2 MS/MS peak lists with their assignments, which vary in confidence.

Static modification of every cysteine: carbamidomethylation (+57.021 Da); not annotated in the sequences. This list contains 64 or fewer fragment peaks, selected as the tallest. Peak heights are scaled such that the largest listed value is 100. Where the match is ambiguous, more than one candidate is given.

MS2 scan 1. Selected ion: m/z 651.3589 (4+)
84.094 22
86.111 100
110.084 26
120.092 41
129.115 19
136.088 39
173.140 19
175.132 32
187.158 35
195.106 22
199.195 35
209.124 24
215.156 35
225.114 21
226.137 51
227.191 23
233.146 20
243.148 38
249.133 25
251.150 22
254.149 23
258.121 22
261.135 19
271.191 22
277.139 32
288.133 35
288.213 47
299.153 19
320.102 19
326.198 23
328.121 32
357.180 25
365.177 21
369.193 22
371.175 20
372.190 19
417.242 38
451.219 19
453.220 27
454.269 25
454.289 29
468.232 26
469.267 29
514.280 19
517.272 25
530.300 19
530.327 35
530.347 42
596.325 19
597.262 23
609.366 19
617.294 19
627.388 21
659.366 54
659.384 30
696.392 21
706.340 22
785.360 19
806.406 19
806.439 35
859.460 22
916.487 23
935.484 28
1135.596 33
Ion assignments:
129.115,imm(R)
136.088,y2-NH3 2+
209.124,y3 2+
417.242,y3
468.232,y7 2+
530.327,y4
609.366,b6-H2O
627.388,b6
659.366,y5
806.439,y6
935.484,y7
1135.596,y9
Top candidate: LLLTGELPKNQEESLEFELELR picked at isotope +2 [70%]; alternatively LLLTGELPKN(+0.98)QEESLEFELELR picked at isotope +1 [15%]
The 1 Da shift has two readings: isotope or deamidation.
Precursor neutral mass: 2601.406 Da (M+2 peak)

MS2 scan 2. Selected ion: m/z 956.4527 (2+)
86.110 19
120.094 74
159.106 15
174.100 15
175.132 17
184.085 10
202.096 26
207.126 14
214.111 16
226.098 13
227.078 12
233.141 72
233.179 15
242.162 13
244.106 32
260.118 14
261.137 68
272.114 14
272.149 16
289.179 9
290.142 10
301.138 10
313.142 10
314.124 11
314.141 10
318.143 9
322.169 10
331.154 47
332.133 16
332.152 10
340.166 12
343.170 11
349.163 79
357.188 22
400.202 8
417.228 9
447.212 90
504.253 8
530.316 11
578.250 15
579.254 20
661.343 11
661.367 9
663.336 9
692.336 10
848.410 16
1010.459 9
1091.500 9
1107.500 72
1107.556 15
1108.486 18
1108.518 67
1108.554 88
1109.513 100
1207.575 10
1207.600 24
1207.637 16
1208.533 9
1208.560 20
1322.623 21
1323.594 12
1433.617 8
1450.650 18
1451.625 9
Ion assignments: nothing assigned
Top candidate: not identified
Precursor neutral mass: 1910.891 Da

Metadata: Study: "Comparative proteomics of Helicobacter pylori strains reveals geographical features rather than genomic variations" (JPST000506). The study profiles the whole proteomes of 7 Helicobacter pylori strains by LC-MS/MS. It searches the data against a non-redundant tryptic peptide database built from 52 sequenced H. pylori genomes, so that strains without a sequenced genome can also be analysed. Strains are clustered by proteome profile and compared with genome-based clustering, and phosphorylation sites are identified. The sample: organism: Helicobacter pylori. The proteins were cleaved with trypsin.